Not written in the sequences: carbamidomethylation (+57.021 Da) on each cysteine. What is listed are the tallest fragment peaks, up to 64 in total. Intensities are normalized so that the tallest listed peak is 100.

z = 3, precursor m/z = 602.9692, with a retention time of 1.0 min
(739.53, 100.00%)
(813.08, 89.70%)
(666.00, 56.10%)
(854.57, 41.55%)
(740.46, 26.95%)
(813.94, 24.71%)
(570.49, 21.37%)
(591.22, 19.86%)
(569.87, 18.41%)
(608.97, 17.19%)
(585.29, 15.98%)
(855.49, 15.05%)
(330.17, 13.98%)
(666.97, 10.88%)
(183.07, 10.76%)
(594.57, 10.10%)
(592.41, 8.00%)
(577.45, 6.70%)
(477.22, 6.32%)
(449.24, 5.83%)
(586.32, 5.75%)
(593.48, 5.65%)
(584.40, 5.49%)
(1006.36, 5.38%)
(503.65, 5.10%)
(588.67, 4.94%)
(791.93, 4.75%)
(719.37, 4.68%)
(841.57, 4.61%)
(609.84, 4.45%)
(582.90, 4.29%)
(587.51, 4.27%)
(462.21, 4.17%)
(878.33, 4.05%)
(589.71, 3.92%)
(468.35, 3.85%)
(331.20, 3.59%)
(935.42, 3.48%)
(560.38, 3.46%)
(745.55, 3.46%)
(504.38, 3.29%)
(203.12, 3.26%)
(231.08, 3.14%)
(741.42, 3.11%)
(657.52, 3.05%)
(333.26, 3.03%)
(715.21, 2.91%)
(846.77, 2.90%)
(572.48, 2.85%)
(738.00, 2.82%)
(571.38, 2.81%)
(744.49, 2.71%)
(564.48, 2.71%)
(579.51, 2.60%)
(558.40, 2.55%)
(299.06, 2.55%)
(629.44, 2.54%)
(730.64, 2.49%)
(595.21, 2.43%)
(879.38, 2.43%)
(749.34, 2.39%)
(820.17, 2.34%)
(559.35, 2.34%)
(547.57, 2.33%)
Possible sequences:
1. [+26.0157]-VGFFNPIASEKEEGTR (prob. 80%)
Observed mass: 1805.886 Da
Annotated peaks: b2 183.07, b3 330.17, y3 333.26, y4 462.21, y8++ 468.35, b4 477.22, y9++ 503.65, y10++ 560.38, y5 or b5 591.22, b11++ or y11++ 608.97, y12++ 666.00, y6 719.37, b13++ 738.00, y13++ 739.53, y14++ 813.08, y15++ 841.57, y8 935.42, y9 1006.36

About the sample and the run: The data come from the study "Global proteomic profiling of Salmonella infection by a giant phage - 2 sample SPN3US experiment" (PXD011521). The peptides come from proteins digested with trypsin. MS/MS acquired on LTQ Orbitrap Velos. Expect fragment mass errors of up to 0.5 m/z.